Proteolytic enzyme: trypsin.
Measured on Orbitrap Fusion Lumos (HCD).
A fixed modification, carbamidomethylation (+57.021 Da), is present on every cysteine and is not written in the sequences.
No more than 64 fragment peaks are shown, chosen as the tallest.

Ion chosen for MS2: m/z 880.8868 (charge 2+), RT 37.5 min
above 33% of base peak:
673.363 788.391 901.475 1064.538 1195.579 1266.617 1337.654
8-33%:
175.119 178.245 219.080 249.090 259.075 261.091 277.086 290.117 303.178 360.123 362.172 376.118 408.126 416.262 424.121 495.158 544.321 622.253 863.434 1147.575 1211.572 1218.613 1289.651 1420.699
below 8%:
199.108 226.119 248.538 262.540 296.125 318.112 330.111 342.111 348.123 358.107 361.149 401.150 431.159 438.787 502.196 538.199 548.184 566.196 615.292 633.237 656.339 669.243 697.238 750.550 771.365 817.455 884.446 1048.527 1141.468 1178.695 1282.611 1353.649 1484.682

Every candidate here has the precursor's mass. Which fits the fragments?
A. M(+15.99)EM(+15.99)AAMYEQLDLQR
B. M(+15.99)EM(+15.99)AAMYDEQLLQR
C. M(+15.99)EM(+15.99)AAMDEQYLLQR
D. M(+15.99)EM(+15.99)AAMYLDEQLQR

(D)

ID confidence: 99%
Labelled peaks: 1064.538 -> y(8); 1195.579 -> y(9); 901.475 -> y(7); 1266.617 -> y(10); 673.363 -> y(5); 788.391 -> y(6); 1337.654 -> y(11); 277.086 -> b(2); 424.121 -> b(3); 175.119 -> y(1); 360.123 -> b(3)-64; 544.321 -> y(4); 495.158 -> b(4); 219.080 -> int. M(+15.99)A; 416.262 -> y(3); 1420.699 -> y(12)-64; 303.178 -> y(2); 249.090 -> a(2); 290.117 -> int. M(+15.99)AA; 259.075 -> b(2)-18; 771.365 -> y(6)-17; 566.196 -> b(5); 538.199 -> a(5); 697.238 -> b(6); 431.159 -> b(4)-64; 633.237 -> b(6)-64; 348.123 -> int. EM(+15.99)A; 548.184 -> b(5)-18; 330.111 -> int. EM(+15.99)A-18; 502.196 -> b(5)-64; 656.339 -> y(5)-17; 669.243 -> a(6); 1484.682 -> y(12); 884.446 -> y(7)-17